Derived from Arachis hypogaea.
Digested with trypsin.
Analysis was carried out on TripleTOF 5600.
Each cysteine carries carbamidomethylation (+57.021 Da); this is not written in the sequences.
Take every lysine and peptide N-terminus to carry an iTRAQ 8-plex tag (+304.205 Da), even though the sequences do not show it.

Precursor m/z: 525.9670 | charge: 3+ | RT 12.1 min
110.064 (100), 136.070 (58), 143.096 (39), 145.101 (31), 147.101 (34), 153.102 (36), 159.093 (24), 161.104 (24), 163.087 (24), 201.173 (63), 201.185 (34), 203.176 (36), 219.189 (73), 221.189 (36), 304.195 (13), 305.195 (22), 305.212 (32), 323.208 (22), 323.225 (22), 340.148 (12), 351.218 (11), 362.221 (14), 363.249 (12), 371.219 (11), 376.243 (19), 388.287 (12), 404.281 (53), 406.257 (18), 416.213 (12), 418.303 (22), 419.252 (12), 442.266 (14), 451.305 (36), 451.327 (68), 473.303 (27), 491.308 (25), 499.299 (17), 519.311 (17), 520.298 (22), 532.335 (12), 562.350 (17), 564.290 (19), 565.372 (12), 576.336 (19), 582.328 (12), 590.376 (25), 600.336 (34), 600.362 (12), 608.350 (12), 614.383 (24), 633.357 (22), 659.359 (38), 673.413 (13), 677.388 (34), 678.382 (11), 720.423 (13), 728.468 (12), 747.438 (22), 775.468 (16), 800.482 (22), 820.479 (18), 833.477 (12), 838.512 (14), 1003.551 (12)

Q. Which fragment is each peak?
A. 451.327 y1 | 614.383 y2 | 404.281 b1 | 519.311 b2 | 576.336 b3 | 677.388 b4 | 833.477 b6 | 659.359 b4-H2O | 491.308 a2 | 520.298 precursor-NH3³⁺

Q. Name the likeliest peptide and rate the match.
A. {"VDGTVGEYK": "99%"}

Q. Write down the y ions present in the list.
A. y1 and y2.